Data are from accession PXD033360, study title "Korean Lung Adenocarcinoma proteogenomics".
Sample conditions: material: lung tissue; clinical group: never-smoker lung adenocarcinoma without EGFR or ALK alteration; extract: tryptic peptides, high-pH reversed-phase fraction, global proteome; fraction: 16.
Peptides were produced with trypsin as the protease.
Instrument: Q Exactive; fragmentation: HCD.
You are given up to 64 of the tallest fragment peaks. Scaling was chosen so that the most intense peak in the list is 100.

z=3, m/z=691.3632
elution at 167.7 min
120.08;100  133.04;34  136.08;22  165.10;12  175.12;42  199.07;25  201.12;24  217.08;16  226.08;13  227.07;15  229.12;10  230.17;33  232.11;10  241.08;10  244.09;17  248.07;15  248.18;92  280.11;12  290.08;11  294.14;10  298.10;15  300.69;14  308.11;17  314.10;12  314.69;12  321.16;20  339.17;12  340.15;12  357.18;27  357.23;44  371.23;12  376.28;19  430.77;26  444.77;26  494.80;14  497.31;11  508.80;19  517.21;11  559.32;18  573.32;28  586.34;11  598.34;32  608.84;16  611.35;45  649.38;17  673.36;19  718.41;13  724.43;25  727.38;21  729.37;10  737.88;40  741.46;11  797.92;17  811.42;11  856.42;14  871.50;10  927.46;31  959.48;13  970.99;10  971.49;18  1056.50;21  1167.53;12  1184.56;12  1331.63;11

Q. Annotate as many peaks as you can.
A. 175.12 y1 +R; 598.34 y4 +FLY; 727.38 y5 +E; 856.42 y6 +E; 927.46 y7 +A; 1056.50 y8 +E; 1184.56 y9 +Q; 1331.63 y10 +F; 314.69 b3++ +[+229.1629]-RQN; 741.46 b4 +L; 371.23 b4++; 444.77 b5++ +F; 508.80 b6++ +Q; 573.32 b7++ +E; 608.84 b8++ +A; 673.36 b9++ +E; 737.88 b10++ +E; 811.42 b11++ +F; 321.16 y2-NH3; 1167.53 y9-NH3; 497.31 b2-NH3; 611.35 b3-NH3; 724.43 b4-NH3; 871.50 b5-NH3; 120.08 immonium F; 136.08 immonium Y; 230.17 intact tag

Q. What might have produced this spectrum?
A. [+229.1629]-RQNLFQEAEEFLYR - 0.99

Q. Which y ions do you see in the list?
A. y1, y4, y5, y6, y7, y8, y9 and y10.

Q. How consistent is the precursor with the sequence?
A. By calculation the m/z is 691.3636, which means an error of -0.6 ppm.

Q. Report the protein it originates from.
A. Proteasome activator complex subunit 2 (PSME2, Q9UL46), residues 21 to 34.